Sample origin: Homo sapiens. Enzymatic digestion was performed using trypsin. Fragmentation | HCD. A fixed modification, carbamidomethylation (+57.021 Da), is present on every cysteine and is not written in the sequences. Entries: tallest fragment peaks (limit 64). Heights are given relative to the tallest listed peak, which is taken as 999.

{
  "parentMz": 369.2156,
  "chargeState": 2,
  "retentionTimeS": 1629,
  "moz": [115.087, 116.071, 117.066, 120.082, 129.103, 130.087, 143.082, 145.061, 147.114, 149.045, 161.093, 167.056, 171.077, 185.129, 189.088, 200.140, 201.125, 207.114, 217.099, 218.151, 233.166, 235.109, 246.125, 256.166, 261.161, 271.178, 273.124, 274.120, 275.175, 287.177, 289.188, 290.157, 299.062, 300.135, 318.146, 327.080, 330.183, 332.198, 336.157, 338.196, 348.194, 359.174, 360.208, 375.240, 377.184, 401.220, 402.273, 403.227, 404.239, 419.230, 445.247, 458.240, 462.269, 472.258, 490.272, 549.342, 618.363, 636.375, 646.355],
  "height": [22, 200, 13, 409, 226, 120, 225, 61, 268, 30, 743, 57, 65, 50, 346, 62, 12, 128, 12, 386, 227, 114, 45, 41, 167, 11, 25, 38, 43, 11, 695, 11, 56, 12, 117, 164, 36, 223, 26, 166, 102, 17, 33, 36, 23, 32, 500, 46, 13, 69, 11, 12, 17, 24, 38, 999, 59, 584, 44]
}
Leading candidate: TSFIAAK
Conf.: almost certain
Modified residues: none
Formula: C34H56N8O10
Theoretical neutral mass: 736.4119 Da
Explained intensity: 86%
Precursor neutral mass: 736.417 Da
What each peak is:
  115.087 int(AA-CO)
  120.082 imm. F
  129.103 y1-H2O
  130.087 y1-NH3
  143.082 int(AA)
  147.114 y1
  161.093 a2
  171.077 b2-H2O
  185.129 int(IA)
  189.088 b2
  200.140 y2-H2O
  201.125 y2-NH3
  207.114 int(SF-CO)
  217.099 int(SF-H2O)
  218.151 y2
  233.166 int(FI-CO)
  235.109 int(SF)
  256.166 int(IAA)
  261.161 int(FI)
  271.178 y3-H2O
  275.175 y5(2+)
  289.188 y3
  318.146 b3-H2O
  330.183 int(SFI-H2O)
  332.198 int(FIA)
  336.157 b3
  348.194 int(SFI)
  360.208 precursor-H2O(2+)
  402.273 y4
  419.230 int(SFIA)
  549.342 y5
  618.363 y6-H2O
  636.375 y6